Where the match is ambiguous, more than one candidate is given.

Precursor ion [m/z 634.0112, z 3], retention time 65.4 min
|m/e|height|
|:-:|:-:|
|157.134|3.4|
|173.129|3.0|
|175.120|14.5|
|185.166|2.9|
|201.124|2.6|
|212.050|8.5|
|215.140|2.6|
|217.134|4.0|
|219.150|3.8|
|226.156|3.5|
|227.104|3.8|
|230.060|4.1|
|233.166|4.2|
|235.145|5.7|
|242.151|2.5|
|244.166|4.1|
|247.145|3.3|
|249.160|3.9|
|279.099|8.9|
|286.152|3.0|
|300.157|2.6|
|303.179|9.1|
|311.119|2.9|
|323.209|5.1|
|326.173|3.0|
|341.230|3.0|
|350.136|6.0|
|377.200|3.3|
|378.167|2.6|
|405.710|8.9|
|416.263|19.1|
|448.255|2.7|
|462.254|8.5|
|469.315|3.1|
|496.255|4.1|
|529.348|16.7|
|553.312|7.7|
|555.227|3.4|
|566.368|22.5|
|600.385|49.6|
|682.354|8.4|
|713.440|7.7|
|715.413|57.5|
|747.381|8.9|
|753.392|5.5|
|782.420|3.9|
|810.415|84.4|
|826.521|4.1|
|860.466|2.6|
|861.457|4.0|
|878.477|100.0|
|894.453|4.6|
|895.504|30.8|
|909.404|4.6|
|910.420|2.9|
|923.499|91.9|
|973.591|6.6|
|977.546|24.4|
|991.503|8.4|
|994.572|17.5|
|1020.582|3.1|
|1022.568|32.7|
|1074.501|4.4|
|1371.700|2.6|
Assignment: AIRPDEAGLVYDALLQR (very strong, 99%)
Calculated mass: 1899.0214 Da
Error: -5.1 ppm
Intensity explained: 80%
Bonds covered: 13 of 16
Labelled peaks: y_7 878.477, b_9 923.499, b_8 810.415, y_6 715.413, y_5 600.385, b_10 1022.568, a_9 895.504, y_8 977.546, y_3 416.263, a_10 994.572, y_4 529.348, y_1 175.120, y_2 303.179, int(YD) 279.099, b_8++ 405.710, b_9++ 462.254, b_6 682.354, b_5 553.312, int(YDA) 350.136, b_7 753.392, y_7-NH3 861.457, a_8 782.420, a_2 157.134, b_7++ 377.200, y_2-NH3 286.152, b_3 341.230, y_7-H2O 860.466, int(VYD) 378.167, int(DAL) 300.157, b_13 1371.700, int(LQ) 242.151

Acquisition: Peptides were produced with trypsin as the protease. MS instrument: Orbitrap Fusion | fragmentation: HCD.